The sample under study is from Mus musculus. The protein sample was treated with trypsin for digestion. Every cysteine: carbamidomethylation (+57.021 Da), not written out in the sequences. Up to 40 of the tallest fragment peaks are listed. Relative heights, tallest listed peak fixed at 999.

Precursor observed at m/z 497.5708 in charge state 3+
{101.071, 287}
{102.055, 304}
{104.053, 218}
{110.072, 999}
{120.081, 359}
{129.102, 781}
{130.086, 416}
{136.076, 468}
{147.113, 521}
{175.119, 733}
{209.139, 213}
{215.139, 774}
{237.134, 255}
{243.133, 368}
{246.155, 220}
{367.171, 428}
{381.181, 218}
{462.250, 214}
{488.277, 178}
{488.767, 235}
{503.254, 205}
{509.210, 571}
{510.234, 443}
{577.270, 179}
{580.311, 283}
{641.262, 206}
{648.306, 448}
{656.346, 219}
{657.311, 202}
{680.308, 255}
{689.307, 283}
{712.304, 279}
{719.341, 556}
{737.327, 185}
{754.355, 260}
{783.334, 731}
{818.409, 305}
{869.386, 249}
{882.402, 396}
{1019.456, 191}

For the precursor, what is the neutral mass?
1489.691 Da, which is the difference m/z − 1.00728 multiplied by 3.

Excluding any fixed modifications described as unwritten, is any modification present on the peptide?
The answer is yes: oxidation on M11.

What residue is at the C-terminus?
Lysine, i.e. K.

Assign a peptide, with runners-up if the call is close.
IETQHVAAMEM[+15.9949]SK (good); IETQHVAAM[+15.9949]EMSK (speculative)

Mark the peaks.
101.071 immonium Q, 102.055 immonium E, 104.053 immonium M, 110.072 immonium H, 129.102 y1-H2O, 130.086 y1-NH3, 147.113 y1, 209.139 int HV-CO, 215.139 a2, 237.134 int HV, 243.133 b2, 367.171 int TQH, 381.181 y3, 510.234 y9^2+, 641.262 y5, 657.311 y12-CH4SO^2+, 680.308 y12-H2O^2+, 689.307 y12^2+, 712.304 y6, 719.341 y7-CH4SO, 783.334 y7, 818.409 y8-CH4SO, 882.402 y8, 1019.456 y9

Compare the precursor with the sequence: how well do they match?
Using the theoretical m/z of 497.5708, one obtains an error of 0.0 ppm.

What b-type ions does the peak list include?
b2.